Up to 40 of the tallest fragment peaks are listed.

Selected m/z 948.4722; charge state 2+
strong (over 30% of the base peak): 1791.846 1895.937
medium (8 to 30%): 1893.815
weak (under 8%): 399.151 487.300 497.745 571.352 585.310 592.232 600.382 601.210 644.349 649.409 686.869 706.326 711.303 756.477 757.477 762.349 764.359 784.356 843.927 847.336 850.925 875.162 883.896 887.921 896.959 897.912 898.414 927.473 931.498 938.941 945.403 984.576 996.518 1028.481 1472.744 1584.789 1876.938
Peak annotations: 487.300: y4+; 600.382: y5+ +I; 756.477: y7+ +GV; 984.576: y9+ +EV; 686.869: y13++; 1584.789: y15+ +PD; 585.310: y11-NH3++; 1895.937: p+
Leading candidate: [Gln->pyro-Glu]-QVTPDGESDEVGVIPSKR
Posterior probability: 0.90
Other possibilities: -
Formula: C80H130N22O31
Theoretical neutral mass: 1894.9272 Da
Precursor error: +1.4 ppm
Matched intensity: 49%
Bonds covered: 6 of 17
From protein: Disks large homolog 1 (Dlg1, Q811D0)
Protein positions: 628-645
Taxon: Mus musculus
Precursor neutral mass: 1894.930 Da
Stretches of unproven order: Q1-T3, P4-D5, G6-D9, E10-V11, G12-V13, P15-R18

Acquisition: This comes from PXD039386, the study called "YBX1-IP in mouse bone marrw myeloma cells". The sample analysed here came from Mus musculus. Sample details: material: bone marrow myeloma cells; treatment: immunoprecipitation with anti-YBX1 antibody; extract: YBX1 immunoprecipitate, in-gel trypsin digest. The proteins had been digested by trypsin. Instrument: Q Exactive HF; fragmentation: CID.